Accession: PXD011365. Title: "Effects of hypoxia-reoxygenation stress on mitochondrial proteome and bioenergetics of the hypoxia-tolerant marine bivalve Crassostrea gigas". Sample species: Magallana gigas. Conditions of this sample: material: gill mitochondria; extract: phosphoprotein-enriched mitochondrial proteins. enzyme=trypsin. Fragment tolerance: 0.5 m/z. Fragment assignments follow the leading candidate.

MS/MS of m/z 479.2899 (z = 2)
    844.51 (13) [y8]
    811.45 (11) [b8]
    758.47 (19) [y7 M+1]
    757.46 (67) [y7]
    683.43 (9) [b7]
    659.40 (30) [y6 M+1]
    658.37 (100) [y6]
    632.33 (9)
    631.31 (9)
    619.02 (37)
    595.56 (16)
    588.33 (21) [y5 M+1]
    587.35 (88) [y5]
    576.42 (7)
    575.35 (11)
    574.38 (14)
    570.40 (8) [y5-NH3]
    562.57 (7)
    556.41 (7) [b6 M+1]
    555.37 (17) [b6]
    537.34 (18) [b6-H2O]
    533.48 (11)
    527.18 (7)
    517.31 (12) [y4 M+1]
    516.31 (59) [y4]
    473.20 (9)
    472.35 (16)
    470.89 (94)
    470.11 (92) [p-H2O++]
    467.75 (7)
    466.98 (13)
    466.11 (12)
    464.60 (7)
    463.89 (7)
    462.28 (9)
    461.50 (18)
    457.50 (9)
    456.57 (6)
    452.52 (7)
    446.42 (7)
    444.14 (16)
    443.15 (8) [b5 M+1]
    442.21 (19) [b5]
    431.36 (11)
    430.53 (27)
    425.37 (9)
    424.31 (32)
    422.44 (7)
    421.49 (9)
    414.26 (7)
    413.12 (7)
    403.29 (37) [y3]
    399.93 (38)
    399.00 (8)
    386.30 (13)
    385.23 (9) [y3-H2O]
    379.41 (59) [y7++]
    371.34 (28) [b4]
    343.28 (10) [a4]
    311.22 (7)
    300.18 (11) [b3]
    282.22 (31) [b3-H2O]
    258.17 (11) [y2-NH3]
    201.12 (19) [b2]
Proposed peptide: LSVAALQQK 99%
Mods: none | Theoretical neutral mass: 956.5655 Da | Share of listed intensity explained: 60% | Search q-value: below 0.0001